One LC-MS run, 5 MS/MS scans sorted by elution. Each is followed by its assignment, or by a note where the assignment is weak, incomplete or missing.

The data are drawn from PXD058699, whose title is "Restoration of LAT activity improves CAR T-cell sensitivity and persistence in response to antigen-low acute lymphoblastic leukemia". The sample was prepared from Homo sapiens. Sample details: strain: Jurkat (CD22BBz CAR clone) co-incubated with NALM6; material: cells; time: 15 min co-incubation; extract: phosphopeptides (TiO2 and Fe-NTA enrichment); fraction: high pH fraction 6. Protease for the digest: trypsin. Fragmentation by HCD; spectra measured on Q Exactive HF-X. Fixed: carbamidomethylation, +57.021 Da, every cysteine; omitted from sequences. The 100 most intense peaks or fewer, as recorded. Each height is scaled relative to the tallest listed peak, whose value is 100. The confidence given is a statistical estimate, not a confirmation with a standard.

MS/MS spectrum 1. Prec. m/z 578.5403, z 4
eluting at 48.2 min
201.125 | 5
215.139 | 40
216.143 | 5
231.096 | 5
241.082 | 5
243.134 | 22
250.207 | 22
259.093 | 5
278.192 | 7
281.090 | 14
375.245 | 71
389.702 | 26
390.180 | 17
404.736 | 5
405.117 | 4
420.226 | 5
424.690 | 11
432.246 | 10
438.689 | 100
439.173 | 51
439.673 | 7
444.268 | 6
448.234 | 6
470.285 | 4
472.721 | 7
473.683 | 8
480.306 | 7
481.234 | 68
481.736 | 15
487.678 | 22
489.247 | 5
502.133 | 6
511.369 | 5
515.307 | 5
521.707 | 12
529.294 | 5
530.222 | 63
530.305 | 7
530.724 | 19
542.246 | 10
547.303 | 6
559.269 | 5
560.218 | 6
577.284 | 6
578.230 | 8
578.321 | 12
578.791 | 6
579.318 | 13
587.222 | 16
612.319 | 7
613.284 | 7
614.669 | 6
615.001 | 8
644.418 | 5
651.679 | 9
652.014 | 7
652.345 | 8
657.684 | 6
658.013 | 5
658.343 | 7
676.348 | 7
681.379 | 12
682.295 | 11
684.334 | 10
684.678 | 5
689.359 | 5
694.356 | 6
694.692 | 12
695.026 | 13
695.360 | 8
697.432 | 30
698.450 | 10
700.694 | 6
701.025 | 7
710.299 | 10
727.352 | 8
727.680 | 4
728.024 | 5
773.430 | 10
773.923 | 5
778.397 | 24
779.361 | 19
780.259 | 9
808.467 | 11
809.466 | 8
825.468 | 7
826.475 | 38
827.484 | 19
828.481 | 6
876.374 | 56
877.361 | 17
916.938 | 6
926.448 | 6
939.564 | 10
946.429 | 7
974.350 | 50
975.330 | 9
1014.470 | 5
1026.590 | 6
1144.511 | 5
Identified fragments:
| m/z | ion |
|---|---|
| 250.207 | y2+ +VK(+4) |
| 511.369 | y4+ +K(+4)E |
| 697.432 | y6+ +GE |
| 826.475 | y7+ +E |
| 939.564 | y8+ +I |
| 470.285 | y8++ |
| 1026.590 | y9+ +S |
| 773.430 | y13++ |
| 243.134 | b2+ +IE |
| 808.467 | y7-H2O+ |
| 404.736 | y7-H2O++ |
| 694.356 | b12-H3PO4++ |
| 215.139 | a2+ |
| 216.143 | a2+ iso1 |
| 809.466 | y7-H2O+ iso1 |
| 827.484 | y7+ iso1 |
| 828.481 | y7+ iso2 |
Likeliest peptide: IEENS(ph)LK(+4)EEESIEGEK(+4)EVK(+4), probability 0.90
PTMs: phosphorylation on S5, a SILAC label on K7, a SILAC label on K16 and a SILAC label on K19
From protein: Chromodomain-helicase-DNA-binding protein 4 (CHD4, Q14839)
Observed mass: 2310.132 Da

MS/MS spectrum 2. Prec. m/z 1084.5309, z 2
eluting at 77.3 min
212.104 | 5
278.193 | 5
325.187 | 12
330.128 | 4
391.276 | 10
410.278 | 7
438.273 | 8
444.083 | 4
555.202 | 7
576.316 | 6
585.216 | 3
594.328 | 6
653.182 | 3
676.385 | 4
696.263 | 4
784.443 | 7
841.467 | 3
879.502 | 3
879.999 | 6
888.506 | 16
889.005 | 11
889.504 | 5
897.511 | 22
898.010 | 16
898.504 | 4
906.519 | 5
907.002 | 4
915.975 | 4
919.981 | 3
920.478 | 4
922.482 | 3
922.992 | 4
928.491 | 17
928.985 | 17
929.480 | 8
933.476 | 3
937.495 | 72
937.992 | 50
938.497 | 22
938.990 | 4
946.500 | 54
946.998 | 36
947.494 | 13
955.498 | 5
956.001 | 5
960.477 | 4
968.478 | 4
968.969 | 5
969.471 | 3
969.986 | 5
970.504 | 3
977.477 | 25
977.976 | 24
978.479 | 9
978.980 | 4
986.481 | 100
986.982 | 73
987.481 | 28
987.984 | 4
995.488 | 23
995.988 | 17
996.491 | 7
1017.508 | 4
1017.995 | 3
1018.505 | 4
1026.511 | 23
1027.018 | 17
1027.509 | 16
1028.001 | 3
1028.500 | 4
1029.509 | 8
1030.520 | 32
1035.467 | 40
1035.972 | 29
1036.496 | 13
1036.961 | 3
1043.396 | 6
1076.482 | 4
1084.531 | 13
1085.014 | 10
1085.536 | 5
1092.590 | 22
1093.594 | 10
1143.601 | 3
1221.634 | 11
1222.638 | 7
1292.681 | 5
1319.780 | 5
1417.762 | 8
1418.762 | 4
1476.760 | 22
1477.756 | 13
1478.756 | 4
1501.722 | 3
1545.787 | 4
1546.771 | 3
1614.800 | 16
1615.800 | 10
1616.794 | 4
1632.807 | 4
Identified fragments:
| m/z | ion |
|---|---|
| 278.193 | y2+ +PR(+6) |
| 784.443 | y8+ |
| 841.467 | y9+ +G |
| 1092.590 | y12+ +GPP |
| 1221.634 | y13+ +E |
| 1292.681 | y14+ +A |
| 1476.760 | y16+ +PS |
| 325.187 | b3+ +LPN |
| 438.273 | b4+ +L |
| 1076.482 | b10+ |
| 1545.787 | y17-H3PO4+ |
| 1632.807 | y18-H3PO4+ |
| 594.328 | b6-H3PO4+ |
| 410.278 | a4+ |
| 1084.531 | precursor++ |
| 1093.594 | y12+ iso1 |
| 1222.638 | y13+ iso1 |
| 1477.756 | y16+ iso1 |
| 1478.756 | y16+ iso2 |
Likeliest peptide: LPNLSS(ph)PSAEGPPGPPSGPAPR(+6), probability 0.75; LPNLS(ph)SPSAEGPPGPPSGPAPR(+6), probability 0.25
The site of the modification is ambiguous.
From protein: Target of Myb1 membrane trafficking protein (TOM1, O60784)
Observed mass: 2167.047 Da

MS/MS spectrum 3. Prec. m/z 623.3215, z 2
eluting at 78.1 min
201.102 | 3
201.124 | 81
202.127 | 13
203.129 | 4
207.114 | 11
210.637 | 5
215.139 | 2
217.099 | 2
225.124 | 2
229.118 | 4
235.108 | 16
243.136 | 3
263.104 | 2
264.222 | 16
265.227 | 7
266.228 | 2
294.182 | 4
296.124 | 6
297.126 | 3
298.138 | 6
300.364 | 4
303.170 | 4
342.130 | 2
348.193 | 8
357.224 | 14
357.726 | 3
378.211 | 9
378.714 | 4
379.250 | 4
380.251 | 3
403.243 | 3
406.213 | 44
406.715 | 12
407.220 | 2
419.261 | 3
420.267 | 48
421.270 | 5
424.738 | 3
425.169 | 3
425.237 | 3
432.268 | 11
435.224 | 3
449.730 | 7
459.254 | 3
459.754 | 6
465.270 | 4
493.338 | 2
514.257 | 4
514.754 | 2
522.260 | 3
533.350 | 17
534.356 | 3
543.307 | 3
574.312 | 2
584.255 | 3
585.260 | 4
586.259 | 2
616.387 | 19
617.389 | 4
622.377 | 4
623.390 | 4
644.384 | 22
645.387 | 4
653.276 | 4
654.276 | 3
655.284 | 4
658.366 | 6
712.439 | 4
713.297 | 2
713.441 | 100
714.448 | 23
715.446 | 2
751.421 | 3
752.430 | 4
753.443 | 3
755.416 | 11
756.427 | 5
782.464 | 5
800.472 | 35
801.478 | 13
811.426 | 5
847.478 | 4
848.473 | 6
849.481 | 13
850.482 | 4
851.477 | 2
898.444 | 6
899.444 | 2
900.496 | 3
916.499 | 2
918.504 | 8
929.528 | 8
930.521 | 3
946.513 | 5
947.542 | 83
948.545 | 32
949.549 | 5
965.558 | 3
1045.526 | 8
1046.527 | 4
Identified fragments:
| m/z | ion |
|---|---|
| 420.267 | y4+ |
| 533.350 | y5+ +L |
| 811.426 | y7+ +PT(ph) |
| 406.213 | y7++ |
| 898.444 | y8+ +S |
| 449.730 | y8++ |
| 1045.526 | y9+ +F |
| 201.124 | b2+ +TV |
| 348.193 | b3+ +F |
| 435.224 | b4+ +S |
| 713.297 | b6+ +PT(ph) |
| 403.243 | y4-NH3+ |
| 616.387 | y6-H3PO4+ |
| 713.441 | y7-H3PO4+ |
| 357.224 | y7-H3PO4++ |
| 800.472 | y8-H3PO4+ |
| 947.542 | y9-H3PO4+ |
| 514.257 | y9-H2O++ |
| 207.114 | internal FS-CO |
| 217.099 | internal FS-H2O |
| 235.108 | internal FS |
| 202.127 | b2+ iso1 |
| 203.129 | b2+ iso2 |
| 357.726 | y7-H3PO4++ iso1 |
| 406.715 | y7++ iso1 |
| 407.220 | y7++ iso2 |
| 421.270 | y4+ iso1 |
| 514.754 | y9-H2O++ iso1 |
| 534.356 | y5+ iso1 |
| 617.389 | y6-H3PO4+ iso1 |
| 714.448 | y7-H3PO4+ iso1 |
| 715.446 | y7-H3PO4+ iso2 |
| 801.478 | y8-H3PO4+ iso1 |
| 899.444 | y8+ iso1 |
| 948.545 | y9-H3PO4+ iso1 |
| 949.549 | y9-H3PO4+ iso2 |
| 1046.527 | y9+ iso1 |
Likeliest peptide: TVFSPT(ph)LPAAR(+6), probability 0.99
PTMs: phosphorylation on T6 and a heavy SILAC label on R11
From protein: Zinc finger CCCH-type antiviral protein 1 (ZC3HAV1, Q7Z2W4)
Observed mass: 1244.628 Da

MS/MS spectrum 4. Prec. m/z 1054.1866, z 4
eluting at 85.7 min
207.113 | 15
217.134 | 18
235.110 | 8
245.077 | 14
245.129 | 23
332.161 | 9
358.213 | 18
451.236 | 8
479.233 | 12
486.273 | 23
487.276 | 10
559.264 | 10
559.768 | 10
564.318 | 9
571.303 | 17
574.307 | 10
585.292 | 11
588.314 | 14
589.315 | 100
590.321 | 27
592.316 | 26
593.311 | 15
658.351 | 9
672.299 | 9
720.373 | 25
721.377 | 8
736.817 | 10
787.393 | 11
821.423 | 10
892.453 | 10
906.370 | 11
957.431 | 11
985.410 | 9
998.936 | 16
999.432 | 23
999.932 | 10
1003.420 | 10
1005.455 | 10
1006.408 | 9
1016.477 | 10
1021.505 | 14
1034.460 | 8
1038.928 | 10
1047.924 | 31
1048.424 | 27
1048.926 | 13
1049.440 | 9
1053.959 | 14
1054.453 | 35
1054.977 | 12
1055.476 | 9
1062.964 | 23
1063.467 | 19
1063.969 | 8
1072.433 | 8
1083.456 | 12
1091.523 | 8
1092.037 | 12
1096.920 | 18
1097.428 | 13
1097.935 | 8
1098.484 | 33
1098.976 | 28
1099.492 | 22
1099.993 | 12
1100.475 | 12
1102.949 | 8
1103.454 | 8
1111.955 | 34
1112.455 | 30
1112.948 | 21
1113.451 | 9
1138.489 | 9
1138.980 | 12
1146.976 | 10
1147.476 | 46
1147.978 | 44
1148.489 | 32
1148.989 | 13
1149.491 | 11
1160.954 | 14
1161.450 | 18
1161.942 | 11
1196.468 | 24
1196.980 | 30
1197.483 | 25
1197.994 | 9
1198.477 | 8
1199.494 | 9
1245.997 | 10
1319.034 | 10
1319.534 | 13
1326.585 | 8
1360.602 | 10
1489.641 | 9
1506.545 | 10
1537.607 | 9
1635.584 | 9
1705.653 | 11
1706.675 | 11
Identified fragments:
| m/z | ion |
|---|---|
| 589.315 | y5+ |
| 1635.584 | y14+ |
| 1096.920 | y19++ |
| 1160.954 | y21++ +GA |
| 1196.468 | y22++ +A |
| 1245.997 | y23++ +V |
| 235.110 | b2+ +FS |
| 332.161 | b3+ +P |
| 479.233 | b4+ +F |
| 592.316 | b5+ +L |
| 720.373 | b6+ +Q |
| 821.423 | b7+ +T |
| 892.453 | b8+ +A |
| 1021.505 | b9+ +E |
| 571.303 | y5-H2O+ |
| 1537.607 | y14-H3PO4+ |
| 906.370 | y16-H3PO4++ |
| 1047.924 | y19-H3PO4++ |
| 1083.456 | y20-H3PO4++ |
| 1111.955 | y21-H3PO4++ |
| 1147.476 | y22-H3PO4++ |
| 1319.034 | y25-H3PO4++ |
| 574.307 | b5-H2O+ |
| 207.113 | a2+ |
| 451.236 | a4+ |
| 564.318 | a5+ |
| 217.134 | internal PF-CO |
| 245.077 | internal ED |
| 245.129 | internal PF |
| 358.213 | internal PFL |
| 486.273 | internal PFLQ |
| 487.276 | internal PFLQ iso1 |
| 590.321 | y5+ iso1 |
| 721.377 | b6+ iso1 |
| 1048.424 | y19-H3PO4++ iso1 |
| 1048.926 | y19-H3PO4++ iso2 |
| 1097.428 | y19++ iso1 |
| 1097.935 | y19++ iso2 |
| 1112.455 | y21-H3PO4++ iso1 |
| 1112.948 | y21-H3PO4++ iso2 |
| 1113.451 | y21-H3PO4++ iso3 |
| 1147.978 | y22-H3PO4++ iso1 |
| 1148.489 | y22-H3PO4++ iso2 |
| 1148.989 | y22-H3PO4++ iso3 |
| 1161.450 | y21++ iso1 |
| 1161.942 | y21++ iso2 |
| 1319.534 | y25-H3PO4++ iso1 |
Likeliest peptide: FSPFLQTAEDNTQDEVAGAPADHHGPS(ph)DEEQGS(ph)PPEDK(+4), probability 0.99
PTMs: phosphorylation on S27, phosphorylation on S33 and a SILAC label on K38
From protein: Ras-responsive element-binding protein 1 (RREB1, Q92766)
Observed mass: 4212.717 Da

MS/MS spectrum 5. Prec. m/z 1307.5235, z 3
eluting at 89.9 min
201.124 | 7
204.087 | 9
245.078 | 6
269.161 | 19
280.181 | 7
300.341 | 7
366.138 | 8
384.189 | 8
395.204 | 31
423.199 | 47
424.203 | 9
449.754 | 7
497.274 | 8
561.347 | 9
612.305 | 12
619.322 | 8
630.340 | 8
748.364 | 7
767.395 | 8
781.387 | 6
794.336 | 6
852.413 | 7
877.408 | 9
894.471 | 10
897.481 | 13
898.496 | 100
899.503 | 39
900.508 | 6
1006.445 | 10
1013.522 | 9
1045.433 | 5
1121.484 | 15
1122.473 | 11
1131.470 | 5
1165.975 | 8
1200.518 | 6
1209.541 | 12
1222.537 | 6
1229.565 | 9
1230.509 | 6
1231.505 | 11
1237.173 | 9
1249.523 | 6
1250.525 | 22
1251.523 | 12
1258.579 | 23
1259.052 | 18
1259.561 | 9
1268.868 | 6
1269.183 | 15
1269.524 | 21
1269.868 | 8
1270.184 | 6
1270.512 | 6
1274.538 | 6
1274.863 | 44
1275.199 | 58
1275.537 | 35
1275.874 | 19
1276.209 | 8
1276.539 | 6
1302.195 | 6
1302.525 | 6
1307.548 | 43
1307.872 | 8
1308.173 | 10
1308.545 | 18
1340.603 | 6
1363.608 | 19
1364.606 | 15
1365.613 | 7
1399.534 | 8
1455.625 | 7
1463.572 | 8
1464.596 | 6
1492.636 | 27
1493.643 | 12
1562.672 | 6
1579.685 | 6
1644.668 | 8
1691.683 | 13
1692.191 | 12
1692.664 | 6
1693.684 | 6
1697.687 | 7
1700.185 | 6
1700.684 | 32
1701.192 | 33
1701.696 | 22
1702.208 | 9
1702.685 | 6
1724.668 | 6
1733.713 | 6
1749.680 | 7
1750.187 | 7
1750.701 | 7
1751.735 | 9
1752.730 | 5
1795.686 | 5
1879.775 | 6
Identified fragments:
| m/z | ion |
|---|---|
| 269.161 | y2+ +HI |
| 384.189 | y3+ +D |
| 497.274 | y4+ +L |
| 612.305 | y5+ +D |
| 898.496 | y8+ +PGK(+4) |
| 449.754 | y8++ |
| 1013.522 | y9+ +D |
| 1749.680 | y30++ |
| 1269.183 | y33+++ +LGH |
| 423.199 | b4+ |
| 619.322 | b6+ +PV |
| 748.364 | b7+ +E |
| 877.408 | b8+ +E |
| 1006.445 | b9+ +E |
| 1121.484 | b10+ +D |
| 1250.525 | b11+ +E |
| 1363.608 | b12+ +L |
| 1492.636 | b13+ +E |
| 1579.685 | b14+ +S |
| 1751.735 | b16+ +GD |
| 1879.775 | b17+ +Q |
| 1122.473 | y20-H3PO4++ |
| 1165.975 | y21-H3PO4++ |
| 1230.509 | y22-H3PO4++ |
| 1692.664 | y29-NH3++ |
| 1700.684 | y30-H3PO4++ |
| 1733.713 | b16-H2O+ |
| 201.124 | a2+ |
| 395.204 | a4+ |
| 1274.863 | precursor-H3PO4+++ |
| 245.078 | internal ED |
| 630.340 | internal PGK(+4)DLD |
| 424.203 | b4+ iso1 |
| 899.503 | y8+ iso1 |
| 900.508 | y8+ iso2 |
| 1251.523 | b11+ iso1 |
| 1269.524 | y33+++ iso1 |
| 1269.868 | y33+++ iso2 |
| 1275.199 | precursor-H3PO4+++ iso1 |
| 1275.537 | precursor-H3PO4+++ iso2 |
| 1275.874 | precursor-H3PO4+++ iso3 |
| 1364.606 | b12+ iso1 |
| 1365.613 | b12+ iso2 |
| 1493.643 | b13+ iso1 |
| 1701.192 | y30-H3PO4++ iso1 |
| 1701.696 | y30-H3PO4++ iso2 |
| 1702.208 | y30-H3PO4++ iso3 |
| 1750.187 | y30++ iso1 |
| 1750.701 | y30++ iso2 |
| 1752.730 | b16+ iso1 |
Likeliest peptide: DLGHPVEEEDELESGDQEDEDDES(ph)EDPGK(+4)DLDHI, probability 0.80; DLGHPVEEEDELES(ph)GDQEDEDDESEDPGK(+4)DLDHI, probability 0.15
The site of the modification is ambiguous.
From protein: General vesicular transport factor p115 (USO1, O60763)
Observed mass: 3919.549 Da